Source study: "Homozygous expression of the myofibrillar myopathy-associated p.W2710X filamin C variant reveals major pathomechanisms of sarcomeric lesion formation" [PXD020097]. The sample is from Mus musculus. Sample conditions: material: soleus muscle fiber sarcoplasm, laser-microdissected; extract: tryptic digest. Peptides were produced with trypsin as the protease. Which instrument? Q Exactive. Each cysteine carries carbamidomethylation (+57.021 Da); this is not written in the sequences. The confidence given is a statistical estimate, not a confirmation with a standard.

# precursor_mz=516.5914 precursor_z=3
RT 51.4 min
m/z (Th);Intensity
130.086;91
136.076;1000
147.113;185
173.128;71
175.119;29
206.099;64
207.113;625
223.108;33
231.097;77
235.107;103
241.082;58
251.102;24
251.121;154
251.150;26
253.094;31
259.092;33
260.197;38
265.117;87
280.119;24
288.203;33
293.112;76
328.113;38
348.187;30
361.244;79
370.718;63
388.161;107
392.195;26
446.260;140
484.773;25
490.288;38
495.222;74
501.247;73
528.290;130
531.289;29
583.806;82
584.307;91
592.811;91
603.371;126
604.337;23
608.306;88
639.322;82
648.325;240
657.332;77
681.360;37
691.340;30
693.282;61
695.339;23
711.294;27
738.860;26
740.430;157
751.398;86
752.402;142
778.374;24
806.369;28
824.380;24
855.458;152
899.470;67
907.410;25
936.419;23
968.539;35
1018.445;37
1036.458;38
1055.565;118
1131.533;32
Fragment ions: 130.086: y(1)-NH3 | 136.076: immonium Y | 147.113: y(1) | 207.113: a(2) | 231.097: int. ET | 235.107: b(2) | 241.082: int. EE-H2O | 251.150: int. HL | 253.094: int. DH | 259.092: int. EE | 260.197: y(2) | 265.117: int. YE-CO | 293.112: int. YE | 361.244: y(3) | 370.718: y(6)++ | 484.773: y(8)++ | 490.288: y(4) | 495.222: int. DHLE | 528.290: y(9)++ | 583.806: y(10)-H2O++ | 584.307: y(10)-H2O++ 13C | 592.811: y(10)++ | 603.371: y(5) | 648.325: y(11)-H2O++ | 657.332: y(11)++ | 738.860: y(12)++ | 740.430: y(6) | 855.458: y(7) | 968.539: y(8) | 1055.565: y(9)
Interpretation: AYEESLDHLETLK
Certainty: 99%
Other possibilities: none close
Monoisotopic mass: 1546.7515 Da | Precursor mass error: +0.6 ppm | Intensity explained: 69% | Backbone bonds with an ion: 12 of 12 | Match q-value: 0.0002 | Source protein: Myosin-1 (Myh1, Q5SX40) | Location: 1494-1506 | Organism: Mus musculus | Measured neutral mass: 1546.752 Da | Residues the ladder does not order: none